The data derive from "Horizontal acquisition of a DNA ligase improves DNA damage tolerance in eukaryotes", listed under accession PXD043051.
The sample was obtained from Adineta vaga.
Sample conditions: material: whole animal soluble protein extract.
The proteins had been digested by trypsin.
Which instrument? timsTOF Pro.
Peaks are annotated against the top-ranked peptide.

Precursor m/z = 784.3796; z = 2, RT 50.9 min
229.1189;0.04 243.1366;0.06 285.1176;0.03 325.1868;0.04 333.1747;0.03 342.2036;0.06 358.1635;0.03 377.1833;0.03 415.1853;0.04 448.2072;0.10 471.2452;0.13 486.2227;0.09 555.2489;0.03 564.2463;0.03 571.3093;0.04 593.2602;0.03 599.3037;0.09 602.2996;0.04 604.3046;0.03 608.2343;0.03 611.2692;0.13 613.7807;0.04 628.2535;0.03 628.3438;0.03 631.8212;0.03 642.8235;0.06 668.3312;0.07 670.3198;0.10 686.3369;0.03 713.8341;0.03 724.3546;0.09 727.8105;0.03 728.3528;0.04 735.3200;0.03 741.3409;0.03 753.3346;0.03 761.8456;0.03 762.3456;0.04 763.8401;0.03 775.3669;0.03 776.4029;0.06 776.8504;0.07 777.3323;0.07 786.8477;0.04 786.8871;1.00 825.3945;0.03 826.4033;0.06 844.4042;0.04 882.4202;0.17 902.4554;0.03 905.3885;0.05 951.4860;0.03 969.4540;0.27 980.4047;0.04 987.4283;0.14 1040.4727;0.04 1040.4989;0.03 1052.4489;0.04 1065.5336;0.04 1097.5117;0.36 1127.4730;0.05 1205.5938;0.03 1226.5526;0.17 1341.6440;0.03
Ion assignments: b2 at 229.1189 | y3 at 333.1747 | b3 at 342.2036 | DIE internal at 358.1635 | DIEG internal at 415.1853 | y4 at 448.2072 | b4 at 471.2452 | a6 at 571.3093 | y5-H2O at 593.2602 | b6 at 599.3037 | y5 at 611.2692 | y12++ at 613.7807 | b7-H2O at 668.3312 | y13++ at 670.3198 | b7 at 686.3369 | y6 at 724.3546 | precursor-H2O++ at 775.3669 | y7 at 825.3945 | b9-H2O at 826.4033 | b9 at 844.4042 | y8 at 882.4202 | y9 at 969.4540 | y10 at 1040.4989 | y11 at 1097.5117 | y12 at 1226.5526
Likeliest peptide: IDIEGASGTLYDGEK
ID confidence: near certain, 99%
PTMs: none
Molecular formula: C67H106N16O27
Calculated monoisotopic mass: 1566.7413 Da
Precursor mass error: +2.1 ppm
Matched intensity: 46%
Source protein: S-formylglutathione hydrolase (EDS130_LOCUS27655, A0A814VA27)
Residues whose order the peaks leave open: I1-D2, G13-K15